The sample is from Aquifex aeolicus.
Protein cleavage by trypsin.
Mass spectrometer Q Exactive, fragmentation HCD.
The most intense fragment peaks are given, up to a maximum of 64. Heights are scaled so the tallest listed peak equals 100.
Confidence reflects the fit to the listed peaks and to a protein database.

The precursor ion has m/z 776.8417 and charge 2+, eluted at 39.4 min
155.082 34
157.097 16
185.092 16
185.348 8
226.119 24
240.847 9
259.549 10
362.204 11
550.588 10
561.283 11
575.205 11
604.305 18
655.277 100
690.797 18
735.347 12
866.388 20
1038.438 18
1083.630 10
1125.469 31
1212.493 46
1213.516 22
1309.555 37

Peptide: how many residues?
The peptide is 15 residues long.

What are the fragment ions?
ion	m/z
b2-H2O	155.082
internal-PS-CO	157.097
internal-PS	185.092
b3-H2O	226.119
y3	362.204
y5	604.305
y12++	655.277
y13++	690.797
y6	735.347
y7	866.388
y9	1038.438
y10	1125.469
y11	1212.493
y12	1309.555

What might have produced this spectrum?
1. ATAPSSGN[+0.9840]MMNQNTK | 98%

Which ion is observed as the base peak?
mz=655.277; ion=y12++; description=the last 12 residues (PSSGNMMNQNTK), charge 2+

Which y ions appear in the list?
y3, y5, y6, y7, y9, y10, y11, y12 and y13.

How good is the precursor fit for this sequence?
Expected m/z 776.8401; deviation +2.0 ppm.

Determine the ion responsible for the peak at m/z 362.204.
The ion y3 gives the peak at m/z 362.204; it corresponds to the last 3 residues (NTK), charge 1+.